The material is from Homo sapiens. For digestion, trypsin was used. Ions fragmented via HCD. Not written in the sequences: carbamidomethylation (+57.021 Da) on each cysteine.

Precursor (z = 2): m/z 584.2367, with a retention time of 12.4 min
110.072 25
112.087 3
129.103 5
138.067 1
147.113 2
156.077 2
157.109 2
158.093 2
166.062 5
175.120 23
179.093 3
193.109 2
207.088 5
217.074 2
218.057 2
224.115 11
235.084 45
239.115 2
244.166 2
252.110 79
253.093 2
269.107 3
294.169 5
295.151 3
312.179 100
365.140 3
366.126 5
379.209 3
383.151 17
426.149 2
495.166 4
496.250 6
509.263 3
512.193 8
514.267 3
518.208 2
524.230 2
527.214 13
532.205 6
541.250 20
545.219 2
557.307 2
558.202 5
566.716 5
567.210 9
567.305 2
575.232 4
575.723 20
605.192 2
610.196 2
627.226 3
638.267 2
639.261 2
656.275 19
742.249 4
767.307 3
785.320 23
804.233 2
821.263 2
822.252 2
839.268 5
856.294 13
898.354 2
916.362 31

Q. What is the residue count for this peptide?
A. 10 residues long.

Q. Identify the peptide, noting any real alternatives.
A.
* NHMEN[Deamidated]GGDHR (prob. 0.99)

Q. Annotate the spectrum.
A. 175.120 y_1 +R, 312.179 y_2 +H, 541.250 y_5 +GGD, 656.275 y_6 +N[Deamidated], 785.320 y_7 +E, 916.362 y_8 +M, 527.214 y_9 2+ +H, 252.110 b_2 +NH, 383.151 b_3 +M, 512.193 b_4 +E, 627.226 b_5 +N[Deamidated], 856.294 b_8 +GGD, 157.109 y_1-H2O, 158.093 y_1-NH3, 294.169 y_2-H2O, 295.151 y_2-NH3, 638.267 y_6-H2O, 767.307 y_7-H2O, 898.354 y_8-H2O, 518.208 y_9-H2O 2+, 235.084 b_2-NH3, 365.140 b_3-H2O, 366.126 b_3-NH3, 495.166 b_4-NH3, 610.196 b_5-NH3, 839.268 b_8-NH3, 224.115 a_2, 575.232 parent-H2O 2+, 575.723 parent-NH3 2+, 253.093 DH internal, 269.107 HM internal, 110.072 imm. H, 112.087 imm. R-NH3

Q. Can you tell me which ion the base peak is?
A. m/z 312.179, ion y_2, the last 2 residues (HR), charge 1+.

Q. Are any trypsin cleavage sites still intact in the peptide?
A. None present.